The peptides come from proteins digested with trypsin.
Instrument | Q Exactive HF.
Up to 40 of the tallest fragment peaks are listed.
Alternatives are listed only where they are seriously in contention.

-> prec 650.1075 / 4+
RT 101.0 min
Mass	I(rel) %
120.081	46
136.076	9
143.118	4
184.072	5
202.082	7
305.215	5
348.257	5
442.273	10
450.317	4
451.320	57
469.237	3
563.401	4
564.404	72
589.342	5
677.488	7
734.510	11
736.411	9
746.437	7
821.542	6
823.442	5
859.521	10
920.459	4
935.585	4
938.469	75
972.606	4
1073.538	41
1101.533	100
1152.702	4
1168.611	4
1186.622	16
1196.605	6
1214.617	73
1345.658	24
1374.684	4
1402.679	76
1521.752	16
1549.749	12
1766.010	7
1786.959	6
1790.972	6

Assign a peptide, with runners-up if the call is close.
1. (+304.21)-HFFSDYLMGFINSGILK(+304.21)	very high

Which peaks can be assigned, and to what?
120.081 is imm(F); 136.076 is imm(Y); 184.072 is int(NS-H2O); 202.082 is int(NS); 305.215 is intact tag; 442.273 is b1; 451.320 is y1; 564.404 is y2; 589.342 is b2; 677.488 is y3; 734.510 is y4; 736.411 is b3; 821.542 is y5; 823.442 is b4; 920.459 is b5-H2O; 935.585 is y6; 938.469 is b5; 1073.538 is a6; 1101.533 is b6; 1186.622 is a7; 1196.605 is b7-H2O; 1214.617 is b7; 1345.658 is b8; 1374.684 is a9; 1402.679 is b9; 1521.752 is a10; 1549.749 is b10

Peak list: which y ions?
y1, y2, y3, y4, y5 and y6.

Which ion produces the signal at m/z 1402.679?
m/z: 1402.679 | Ion: b9 | Description: the first 9 residues (HFFSDYLMG), charge 1+

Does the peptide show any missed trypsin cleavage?
There are none.

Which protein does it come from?
Lymphocyte antigen 6H (Ly6h, F1LNW6), residues 264 to 280.